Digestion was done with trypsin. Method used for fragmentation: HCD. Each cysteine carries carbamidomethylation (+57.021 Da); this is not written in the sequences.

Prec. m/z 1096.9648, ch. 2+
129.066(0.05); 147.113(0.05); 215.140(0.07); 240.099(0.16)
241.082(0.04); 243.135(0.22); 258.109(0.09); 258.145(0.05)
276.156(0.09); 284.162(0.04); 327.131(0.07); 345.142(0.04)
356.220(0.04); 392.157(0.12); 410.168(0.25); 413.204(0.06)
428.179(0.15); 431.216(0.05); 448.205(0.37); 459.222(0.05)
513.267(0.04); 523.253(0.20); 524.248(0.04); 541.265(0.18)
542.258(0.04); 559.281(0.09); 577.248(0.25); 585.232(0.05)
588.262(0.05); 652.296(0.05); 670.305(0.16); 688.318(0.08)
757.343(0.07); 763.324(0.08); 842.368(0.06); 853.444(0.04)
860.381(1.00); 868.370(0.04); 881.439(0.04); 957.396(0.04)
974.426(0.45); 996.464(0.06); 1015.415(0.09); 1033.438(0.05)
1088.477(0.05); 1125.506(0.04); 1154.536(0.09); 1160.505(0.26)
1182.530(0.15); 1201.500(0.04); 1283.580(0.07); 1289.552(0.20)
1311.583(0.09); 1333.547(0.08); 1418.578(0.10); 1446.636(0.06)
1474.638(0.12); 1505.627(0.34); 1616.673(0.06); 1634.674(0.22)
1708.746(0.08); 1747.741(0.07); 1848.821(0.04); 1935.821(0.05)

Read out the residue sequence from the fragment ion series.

With m/z 1096.9648 and charge 2+, the precursor has a neutral mass of 2191.915 Da.

We read the y series from the C-terminus, starting from water plus a proton (19.018):
y1 147.113: +128.095 = K
y2 276.156: +129.043 = E
y4 448.205: +172.049 = perhaps D + G (order unknown)
y5 577.248: +129.043 = E
y6 763.324: +186.076 = W
y7 860.381: +97.057 = P
y8 974.426: +114.045 = N
y9 1160.505: +186.079 = W
y10 1289.552: +129.047 = E
y11 1418.578: +129.026 = E
y12 1505.627: +87.049 = S
y13 1634.674: +129.047 = E
y14 1747.741: +113.067 = L/I
y16 1935.821: +188.080 = perhaps G + M, or S + T (order unknown)
Spacing between the final y ion and MH+: 257.10 = perhaps A + W, or C(+57.02) + P, or E + Q (order unknown)

b series (read from the N-terminus; start 1.007, a proton):
b2 258.109: +257.102 = perhaps A + W, or C(+57.02) + P, or E + Q (order unknown)
b3 345.142: +87.033 = S
b5 559.281: +214.139 = perhaps L/I + T (order unknown)
b6 688.318: +129.037 = E
b? 1033.438: +345.120 = an unresolved gap
b? 1333.547: +300.109 = perhaps H + Y, or N + W (order unknown)
b? 1616.673: +283.126 = perhaps P + W (order unknown)

From b 345.142, y 1747.741 and the neutral mass: 101.05 = T

Combined: [257.102]STLESEEWNPWE[172.049]EK. These steps give only the mass of each gap. L is written for L/I.

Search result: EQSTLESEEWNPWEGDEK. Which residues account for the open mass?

257.102 = EQ (calculated 257.101)
172.049 = GD (calculated 172.048)
The peptide's calculated mass is 2191.918 Da.

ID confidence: fairly high, 90%
Explained peaks:
860.381  y7
974.426  y8
448.205  y4
1505.627  y12
1160.505  y9
577.248  y5
243.135  LE internal
1634.674  y13
1289.552  y10
541.265  b5-H2O
240.099  b2-H2O
670.305  b6-H2O
428.179  b4-H2O
1418.578  y11
258.109  b2
559.281  b5
276.156  y2
1015.415  b9-H2O
763.324  y6
1333.547  b11
688.318  b6
1747.741  y14
215.140  TL internal
757.343  b7-H2O
327.131  b3-H2O
1616.673  b13
842.368  y7-H2O
431.216  STLE internal
258.145  y2-H2O
1033.438  b9
1935.821  y16
585.232  PWEGD internal
147.113  y1
1848.821  y15
957.396  y8-NH3
1201.500  b10-H2O
345.142  b3
241.082  b2-NH3